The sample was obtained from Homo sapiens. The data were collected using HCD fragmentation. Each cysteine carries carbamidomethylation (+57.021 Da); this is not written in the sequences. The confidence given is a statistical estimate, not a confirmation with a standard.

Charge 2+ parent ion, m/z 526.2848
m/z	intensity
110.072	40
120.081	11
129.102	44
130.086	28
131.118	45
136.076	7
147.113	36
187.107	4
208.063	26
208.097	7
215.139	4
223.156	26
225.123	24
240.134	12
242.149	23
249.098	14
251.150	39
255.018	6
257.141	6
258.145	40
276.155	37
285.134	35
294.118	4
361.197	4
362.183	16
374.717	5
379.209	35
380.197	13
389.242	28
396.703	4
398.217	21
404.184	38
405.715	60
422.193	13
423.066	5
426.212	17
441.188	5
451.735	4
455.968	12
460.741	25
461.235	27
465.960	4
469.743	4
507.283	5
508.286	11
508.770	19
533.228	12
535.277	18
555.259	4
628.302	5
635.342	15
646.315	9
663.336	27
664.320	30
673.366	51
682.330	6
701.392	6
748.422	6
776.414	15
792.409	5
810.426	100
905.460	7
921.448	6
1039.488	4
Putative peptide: LQHFHIEK - probable
Modified residues: none; Monoisotopic mass: 1050.5611 Da; Precursor mass error: -5.7 ppm; Matched intensity: 74%; Cleavages seen: 6 of 7; Protein match: Chordin-like protein 1 (CHRDL1, Q9BU40); Location: 386-393; Species: Homo sapiens; Residues whose order the peaks leave open: F4-H5
Annotation: 147.113 y1 +K | 276.155 y2 +E | 389.242 y3 +I | 673.366 y5 +FH | 810.426 y6 +H | 405.715 y6^2 | 469.743 y7^2 +Q | 242.149 b2 +LQ | 379.209 b3 +H | 663.336 b5 +FH | 776.414 b6 +I | 905.460 b7 +E | 129.102 y1-H2O | 130.086 y1-NH3 | 258.145 y2-H2O | 508.286 y4-H2O | 792.409 y6-H2O | 921.448 y7-NH3 | 460.741 y7-H2O^2 | 461.235 y7-NH3^2 | 225.123 b2-NH3 | 361.197 b3-H2O | 362.183 b3-NH3 | 646.315 b5-NH3 | 380.197 b6-NH3^2 | 635.342 a5 | 748.422 a6 | 223.156 HI-CO internal | 251.150 HI internal | 257.141 HF-CO internal | 285.134 HF internal | 398.217 FHI internal | 422.193 HFH internal | 535.277 HFHI internal | 110.072 immonium H | 120.081 immonium F